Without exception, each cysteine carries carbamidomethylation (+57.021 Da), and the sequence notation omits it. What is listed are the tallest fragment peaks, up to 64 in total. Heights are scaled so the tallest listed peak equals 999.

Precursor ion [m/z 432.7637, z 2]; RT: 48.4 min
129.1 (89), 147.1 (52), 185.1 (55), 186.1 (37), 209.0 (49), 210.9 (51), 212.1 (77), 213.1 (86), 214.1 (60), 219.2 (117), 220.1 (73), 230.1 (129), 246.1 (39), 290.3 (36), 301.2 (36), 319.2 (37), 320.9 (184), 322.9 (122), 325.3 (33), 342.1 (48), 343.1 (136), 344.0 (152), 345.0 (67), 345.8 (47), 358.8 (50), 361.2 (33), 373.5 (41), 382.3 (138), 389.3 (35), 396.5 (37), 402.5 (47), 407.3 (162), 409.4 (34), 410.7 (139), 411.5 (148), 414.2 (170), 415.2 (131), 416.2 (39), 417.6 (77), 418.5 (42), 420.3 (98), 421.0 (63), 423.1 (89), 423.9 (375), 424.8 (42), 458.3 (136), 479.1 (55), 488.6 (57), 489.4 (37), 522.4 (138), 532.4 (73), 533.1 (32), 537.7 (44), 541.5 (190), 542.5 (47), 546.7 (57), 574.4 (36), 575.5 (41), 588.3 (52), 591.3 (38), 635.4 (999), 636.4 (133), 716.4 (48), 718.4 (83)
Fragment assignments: 635.4 [y5]; 423.9 [prec-H2O 2+]; 407.3 [y3]; 382.3 [y6 2+]; 522.4 [y4]; 343.1 [b3]; 458.3 [b4]; 636.4 [y5 M+1]; 230.1 [b2]; 129.1 [y1-H2O]; 213.1 [b2-NH3]; 718.4 [b6]; 212.1 [b2-H2O]; 588.3 [b5-NH3]; 147.1 [y1]; 389.3 [y3-H2O]; 325.3 [b3-H2O]
First choice: TKLDFLK
ID confidence: almost certain
Other possibilities: n/a
Error: +1.4 ppm
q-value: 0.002
Protein's organism: Bacillus subtilis
Residues the ladder does not order: F5-L6

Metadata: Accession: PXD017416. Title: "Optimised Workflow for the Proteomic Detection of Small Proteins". Species: Bacillus subtilis subsp. subtilis str. 168. Sample conditions: strain: 168 trp+; material: cells; extract: Lys-C digest; method: LTQ Orbitrap Elite, CID. Fragmentation technique: CID. Low-resolution MS/MS; allow 0.5 m/z on fragment masses.